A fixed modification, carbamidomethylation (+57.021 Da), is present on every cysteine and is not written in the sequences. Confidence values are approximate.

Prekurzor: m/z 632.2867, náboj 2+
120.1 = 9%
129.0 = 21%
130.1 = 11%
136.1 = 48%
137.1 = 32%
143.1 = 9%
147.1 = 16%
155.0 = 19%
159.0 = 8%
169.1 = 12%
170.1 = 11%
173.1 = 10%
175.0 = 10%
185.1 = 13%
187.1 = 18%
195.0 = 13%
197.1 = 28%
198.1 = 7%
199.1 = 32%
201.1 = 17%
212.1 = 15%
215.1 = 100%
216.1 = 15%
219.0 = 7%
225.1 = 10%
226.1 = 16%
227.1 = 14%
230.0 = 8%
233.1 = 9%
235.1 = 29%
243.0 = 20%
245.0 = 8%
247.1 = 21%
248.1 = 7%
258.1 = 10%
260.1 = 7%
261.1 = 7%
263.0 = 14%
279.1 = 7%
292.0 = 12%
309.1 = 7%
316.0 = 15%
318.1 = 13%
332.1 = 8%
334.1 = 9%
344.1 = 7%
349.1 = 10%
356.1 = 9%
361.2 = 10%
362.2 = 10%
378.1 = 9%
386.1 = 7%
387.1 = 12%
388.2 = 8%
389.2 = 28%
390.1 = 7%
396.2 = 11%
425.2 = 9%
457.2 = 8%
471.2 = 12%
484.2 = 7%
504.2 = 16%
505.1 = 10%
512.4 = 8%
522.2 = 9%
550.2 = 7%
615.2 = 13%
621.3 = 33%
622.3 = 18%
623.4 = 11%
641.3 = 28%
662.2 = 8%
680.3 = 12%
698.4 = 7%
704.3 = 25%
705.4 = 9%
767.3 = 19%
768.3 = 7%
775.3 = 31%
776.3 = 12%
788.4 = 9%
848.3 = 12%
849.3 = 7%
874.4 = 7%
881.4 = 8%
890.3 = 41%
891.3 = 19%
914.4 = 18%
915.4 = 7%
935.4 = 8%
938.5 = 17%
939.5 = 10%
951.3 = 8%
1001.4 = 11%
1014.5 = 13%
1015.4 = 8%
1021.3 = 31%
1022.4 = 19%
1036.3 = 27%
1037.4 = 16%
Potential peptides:
1) EIMDAAEDYAK(+8): confident, 99%
PTMs: a heavy SILAC label on K11; Elemental formula: C47[13C]6H82N10[15N]2O21S; Precursor mass error: +0.7 ppm; Explained intensity: 33%; Source protein: Aspartate--tRNA ligase, cytoplasmic (DARS1, P14868); Residues: 16-26; Taxon: Homo sapiens; Observed mass: 1262.559 Da; Order taken from the database: E1-I2, A6-E7
Labelled peaks:
m/z 155.0: y1
m/z 226.1: y2
m/z 389.2: y3
m/z 504.2: y4
m/z 704.3: y6
m/z 775.3: y7
m/z 890.3: y8
m/z 1021.3: y9
m/z 243.0: b2
m/z 615.2: y5-H2O
m/z 225.1: b2-H2O
m/z 356.1: b3-H2O
m/z 471.2: b4-H2O
m/z 215.1: a2
m/z 136.1: immonium Y
m/z 390.1: y3 13C
m/z 705.4: y6 13C
m/z 776.3: y7 13C
m/z 891.3: y8 13C
m/z 1022.4: y9 13C

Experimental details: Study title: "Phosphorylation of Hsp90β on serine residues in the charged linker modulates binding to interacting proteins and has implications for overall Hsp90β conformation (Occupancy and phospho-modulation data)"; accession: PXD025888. Sample from Homo sapiens. Tandem mass spectra were obtained on Orbitrap Fusion. Fragment masses are of low resolution, good to about 0.5 m/z.